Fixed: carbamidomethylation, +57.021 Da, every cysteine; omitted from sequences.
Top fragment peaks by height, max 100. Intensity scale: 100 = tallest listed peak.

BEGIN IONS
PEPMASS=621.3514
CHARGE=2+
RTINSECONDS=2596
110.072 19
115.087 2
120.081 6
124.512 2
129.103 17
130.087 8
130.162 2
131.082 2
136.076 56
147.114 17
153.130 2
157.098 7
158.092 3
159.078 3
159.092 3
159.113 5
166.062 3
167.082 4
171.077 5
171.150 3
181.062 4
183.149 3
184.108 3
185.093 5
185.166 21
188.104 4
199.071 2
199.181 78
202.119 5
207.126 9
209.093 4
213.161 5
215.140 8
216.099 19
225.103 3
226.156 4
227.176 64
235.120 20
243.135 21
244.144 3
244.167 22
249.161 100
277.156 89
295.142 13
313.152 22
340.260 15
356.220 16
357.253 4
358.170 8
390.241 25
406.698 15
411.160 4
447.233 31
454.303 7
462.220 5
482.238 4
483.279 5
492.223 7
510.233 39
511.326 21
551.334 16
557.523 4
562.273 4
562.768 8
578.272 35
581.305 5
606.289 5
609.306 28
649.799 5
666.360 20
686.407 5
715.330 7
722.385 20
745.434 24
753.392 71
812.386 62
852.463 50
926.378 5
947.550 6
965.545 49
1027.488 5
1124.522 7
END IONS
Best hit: YLLVSN(deam)GHLPK
P(correct): 99%
Also possible: none close
Calculated monoisotopic mass: 1240.6816 Da
Precursor error: +5.4 ppm
Share of listed intensity explained: 55%
Protein match: Leucine-rich repeats and immunoglobulin-like domains protein 1 (LRIG1, Q96JA1)
Position in protein: 1054-1064
Taxon: Homo sapiens
Order taken from the database: Y1-L2, G7-H8
Peak identities:
147.114: y1
244.167: y2
357.253: y3
551.334: y5
666.360: y6
753.392: y7
852.463: y8
965.545: y9
483.279: y9^2
277.156: b2
390.241: b3
129.103: y1-18
130.087: y1-17
226.156: y2-18
249.161: a2
185.166: internal LV-28
199.181: internal LL-28
213.161: internal LV
227.176: internal LL
110.072: imm(H)
136.076: imm(Y)

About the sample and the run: Sample from Homo sapiens. Fragmentation: HCD.